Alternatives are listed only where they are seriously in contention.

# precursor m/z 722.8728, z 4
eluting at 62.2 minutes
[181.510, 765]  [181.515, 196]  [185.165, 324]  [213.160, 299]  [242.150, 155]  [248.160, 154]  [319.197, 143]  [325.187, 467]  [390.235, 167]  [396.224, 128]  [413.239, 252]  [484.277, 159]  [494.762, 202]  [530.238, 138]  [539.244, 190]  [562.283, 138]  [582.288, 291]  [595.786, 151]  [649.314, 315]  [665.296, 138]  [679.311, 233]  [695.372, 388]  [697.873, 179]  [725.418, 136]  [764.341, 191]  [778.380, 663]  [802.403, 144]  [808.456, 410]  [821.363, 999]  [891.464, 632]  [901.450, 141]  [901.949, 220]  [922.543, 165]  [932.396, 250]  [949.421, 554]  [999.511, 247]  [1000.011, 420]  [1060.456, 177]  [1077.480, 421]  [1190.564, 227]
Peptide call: IVAEMYALPVQAGEILIQQGDSGDAATK
Match probability: 0.99
Error: -0.6 ppm
Share of listed intensity explained: 73%
Bonds covered: 15 of 27
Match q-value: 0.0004
Protein: cGMP-dependent protein kinase (CHLRE_12g493250v5, A8JDQ7)
Species: Chlamydomonas reinhardtii
Residues whose order the peaks leave open: I1-V2, A3-E4, M5-A7, P9-V10, Q11-L16, G23-D24, T27-K28
Peak identities: 821.363 [y9], 778.380 [b7], 891.464 [b8], 949.421 [y10], 325.187 [internal PVQ], 1077.480 [y11], 1000.011 [y20(2+) 13C], 185.165 [a2], 649.314 [y7], 213.160 [b2], 582.288 [internal PVQAGE], 413.239 [b4], 932.396 [y10-NH3], 999.511 [y20(2+)], 1190.564 [y12], 901.949 [y18(2+) 13C], 764.341 [y8], 539.244 [y11(2+)], 1060.456 [y11-NH3], 390.235 [y4], 242.150 [internal IQ], 248.160 [y2], 595.786 [y12(2+)], 319.197 [y3], 901.450 [y18(2+)], 562.283 [y6], 530.238 [y11-H2O(2+)], 396.224 [internal PVQA]

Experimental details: Taxon: Chlamydomonas reinhardtii. The sample: strain: CC-4422 (dhc1b-3, mt+); genotype: dhc1b-3 temperature-sensitive dynein-2 heavy chain mutant; material: cilia; treatment: 34 °C for 10 hours, in situ DSSO cross-linking; medium: Tris-acetate-phosphate (TAP); extract: DSSO cross-linked peptides, size exclusion chromatography fraction; fraction: SEC A4. The digestion used trypsin. The instrument was Orbitrap Eclipse.